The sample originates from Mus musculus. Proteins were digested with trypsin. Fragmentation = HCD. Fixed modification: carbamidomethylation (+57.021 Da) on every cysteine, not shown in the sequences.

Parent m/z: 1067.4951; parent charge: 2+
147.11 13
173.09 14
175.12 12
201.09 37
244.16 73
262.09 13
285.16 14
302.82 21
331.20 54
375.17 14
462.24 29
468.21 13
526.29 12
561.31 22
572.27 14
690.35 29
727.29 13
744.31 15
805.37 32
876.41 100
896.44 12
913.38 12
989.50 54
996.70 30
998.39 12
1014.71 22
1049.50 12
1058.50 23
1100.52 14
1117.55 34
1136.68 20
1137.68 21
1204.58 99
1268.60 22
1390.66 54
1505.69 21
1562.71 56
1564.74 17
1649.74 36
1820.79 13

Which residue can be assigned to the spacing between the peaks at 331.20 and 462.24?
The peaks are 131.04 apart, matching methionine (M) with residue mass 131.04.

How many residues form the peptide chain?
Peptide length = 20 residues.

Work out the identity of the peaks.
y1: 147.11
a2: 173.09
b2: 201.09
y2: 244.16
internal-LGN: 285.16
y3: 331.20
y4: 462.24
b5-NH3: 468.21
y5: 561.31
b6: 572.27
y6: 690.35
b8-NH3: 727.29
b8: 744.31
y7: 805.37
y8: 876.41
y9: 989.50
y10-NH3: 1100.52
y10: 1117.55
y11: 1204.58
y12: 1390.66
y13: 1505.69
y14: 1562.71
y15: 1649.74
y17: 1820.79

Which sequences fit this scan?
AELGNSGDWSQIADEVMSPK
Estimated confidence: 99%
Other possibilities: none